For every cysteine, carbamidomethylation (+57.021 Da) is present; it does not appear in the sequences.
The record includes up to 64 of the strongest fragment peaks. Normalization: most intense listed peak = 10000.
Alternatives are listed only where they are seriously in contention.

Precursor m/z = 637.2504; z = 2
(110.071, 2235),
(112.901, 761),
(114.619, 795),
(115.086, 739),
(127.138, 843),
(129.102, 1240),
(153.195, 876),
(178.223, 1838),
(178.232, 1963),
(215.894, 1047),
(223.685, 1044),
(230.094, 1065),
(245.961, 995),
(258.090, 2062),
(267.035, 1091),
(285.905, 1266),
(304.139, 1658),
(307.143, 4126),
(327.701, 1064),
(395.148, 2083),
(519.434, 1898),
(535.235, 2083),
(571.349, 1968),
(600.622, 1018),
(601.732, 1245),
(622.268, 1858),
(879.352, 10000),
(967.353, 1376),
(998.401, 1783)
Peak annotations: [(307.143, "y2 +CK"), (535.235, "y4 +PM"), (622.268, "y5 +S"), (879.352, "y7 +PC"), (258.090, "b2 +(+26.02)-AC"), (395.148, "b3 +H"), (967.353, "b8"), (129.102, "y1-H2O"), (998.401, "y8-H2O"), (230.094, "a2"), (110.071, "imm(H)")]
Putative IDs:
1. (+26.02)-ACHPCSPMCK: probable
Modifications: an acetaldehyde adduct on the N-terminus | Precursor mass error: -0.7 ppm | Bonds covered: 5 of 9 | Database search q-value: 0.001 | From protein: Receptor tyrosine-protein kinase erbB-2 (ERBB2, P04626) | Protein positions: 191-200 | Organism: Homo sapiens | Observed mass: 1272.486 Da

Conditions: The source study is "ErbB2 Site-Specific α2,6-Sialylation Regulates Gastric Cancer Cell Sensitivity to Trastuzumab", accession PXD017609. The sample is from Homo sapiens. Sample conditions: material: ErbB2 immunoprecipitate, gel band. For digestion, trypsin was used. MS instrument: Orbitrap Fusion | fragmentation: HCD.